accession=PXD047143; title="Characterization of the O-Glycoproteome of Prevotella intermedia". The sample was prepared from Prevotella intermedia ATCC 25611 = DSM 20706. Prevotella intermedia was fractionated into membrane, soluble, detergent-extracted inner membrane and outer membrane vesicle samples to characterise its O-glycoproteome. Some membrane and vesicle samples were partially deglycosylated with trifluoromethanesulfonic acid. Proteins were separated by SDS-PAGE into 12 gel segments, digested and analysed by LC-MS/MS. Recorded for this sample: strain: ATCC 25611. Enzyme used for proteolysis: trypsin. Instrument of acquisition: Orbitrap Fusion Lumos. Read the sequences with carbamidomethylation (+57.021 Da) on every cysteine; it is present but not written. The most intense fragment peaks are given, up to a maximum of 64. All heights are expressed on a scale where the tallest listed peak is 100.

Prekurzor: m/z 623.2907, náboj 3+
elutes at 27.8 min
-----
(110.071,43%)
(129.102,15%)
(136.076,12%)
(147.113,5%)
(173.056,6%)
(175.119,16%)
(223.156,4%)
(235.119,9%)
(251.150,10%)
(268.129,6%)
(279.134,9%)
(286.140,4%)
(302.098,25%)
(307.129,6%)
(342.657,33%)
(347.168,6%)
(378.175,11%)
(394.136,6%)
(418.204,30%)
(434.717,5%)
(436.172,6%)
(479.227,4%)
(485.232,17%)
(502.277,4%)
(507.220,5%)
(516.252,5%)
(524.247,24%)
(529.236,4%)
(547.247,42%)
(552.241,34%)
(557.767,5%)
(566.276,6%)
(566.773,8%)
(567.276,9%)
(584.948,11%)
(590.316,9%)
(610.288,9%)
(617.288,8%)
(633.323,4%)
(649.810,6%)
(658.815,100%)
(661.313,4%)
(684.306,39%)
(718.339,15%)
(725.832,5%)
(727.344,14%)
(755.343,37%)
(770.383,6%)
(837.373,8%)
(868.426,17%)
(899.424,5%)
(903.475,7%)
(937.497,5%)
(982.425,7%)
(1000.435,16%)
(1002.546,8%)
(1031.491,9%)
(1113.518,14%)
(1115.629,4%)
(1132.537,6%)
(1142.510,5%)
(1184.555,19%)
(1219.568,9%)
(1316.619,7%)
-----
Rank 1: DGELHPSTYLAHEAGDR, low or DGELHPSTYIAHEAGDR, low
I/L variants: identical fragment masses.
Fragment ions for the leading candidate: 110.071: imm. H; 136.076: imm. Y; 173.056: b2; 175.119: y1; 223.156: LH-CO internal; 235.119: HP internal; 251.150: LH internal; 268.129: PST-H2O internal; 286.140: PST internal; 302.098: b3; 342.657: y6++; 347.168: y3; 378.175: y7++; 418.204: y4; 434.717: y8++; 516.252: y9++; 524.247: a5; 529.236: y5-H2O; 547.247: y5; 552.241: b5; 557.767: y10-H2O++; 566.773: y10++; 567.276: y10++ 13C; 584.948: y16+++; 610.288: y11++; 617.288: parent-H2O+++; 633.323: PSTYLA internal; 649.810: y12-H2O++; 658.815: y12++; 661.313: b12++; 684.306: y6; 718.339: y13-H2O++; 725.832: b13++; 727.344: y13++; 755.343: y7; 837.373: b8; 868.426: y8; 982.425: b9-H2O; 1000.435: b9; 1031.491: y9; 1113.518: b10; 1132.537: y10; 1184.555: b11; 1219.568: y11; 1316.619: y12